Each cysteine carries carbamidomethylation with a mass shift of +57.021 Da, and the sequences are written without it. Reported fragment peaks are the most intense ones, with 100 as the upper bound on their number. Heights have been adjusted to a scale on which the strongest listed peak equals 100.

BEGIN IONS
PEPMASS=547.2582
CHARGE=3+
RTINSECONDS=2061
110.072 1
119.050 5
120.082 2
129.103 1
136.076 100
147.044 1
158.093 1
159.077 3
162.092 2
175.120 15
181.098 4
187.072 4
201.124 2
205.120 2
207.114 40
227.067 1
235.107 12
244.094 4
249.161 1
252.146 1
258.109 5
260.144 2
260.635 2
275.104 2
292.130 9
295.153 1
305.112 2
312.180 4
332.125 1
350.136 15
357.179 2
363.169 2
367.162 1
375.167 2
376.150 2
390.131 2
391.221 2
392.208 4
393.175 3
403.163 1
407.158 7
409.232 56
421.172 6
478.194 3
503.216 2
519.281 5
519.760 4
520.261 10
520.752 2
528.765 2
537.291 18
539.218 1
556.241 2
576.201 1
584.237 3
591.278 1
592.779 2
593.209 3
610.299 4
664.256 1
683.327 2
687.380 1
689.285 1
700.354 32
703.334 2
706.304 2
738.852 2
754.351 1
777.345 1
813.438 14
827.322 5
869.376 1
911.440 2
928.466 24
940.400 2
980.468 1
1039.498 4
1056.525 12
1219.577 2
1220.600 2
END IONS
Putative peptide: YADAYQDLYQPHR
Probability: 99%
Chemical formula: C74H102N20O23 | Precursor error: +6.2 ppm | Share of listed intensity explained: 89% | Bonds covered: 12 of 12 | From protein: Voltage-dependent L-type calcium channel subunit beta-3 (CACNB3, P54284) | Location: 429-441 | Observed mass: 1638.753 Da | Stretches of unproven order: none
Identified fragments:
mz,ion
175.120,y1
312.180,y2
409.232,y3
205.120,y3²⁺
537.291,y4
700.354,y5
813.438,y6
928.466,y7
1056.525,y8
528.765,y8²⁺
610.299,y9²⁺
703.334,y11²⁺
738.852,y12²⁺
235.107,b2
350.136,b3
421.172,b4
584.237,b5
827.322,b7
940.400,b8
158.093,y1-NH3
295.153,y2-NH3
391.221,y3-H2O
392.208,y3-NH3
519.281,y4-H2O
520.261,y4-NH3
260.635,y4-NH3²⁺
683.327,y5-NH3
911.440,y7-NH3
1039.498,y8-NH3
519.760,y8-H2O²⁺
332.125,b3-H2O
403.163,b4-H2O
207.114,a2
393.175,a4
556.241,a5
159.077,int AD-CO
187.072,int AD
244.094,int QD
258.109,int ADA
292.130,int YQ
357.179,int QDL
363.169,int AYQ
407.158,int YQD
478.194,int DAYQ
110.072,immonium H
136.076,immonium Y

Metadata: The biological source of the sample is Homo sapiens. Ions fragmented via HCD.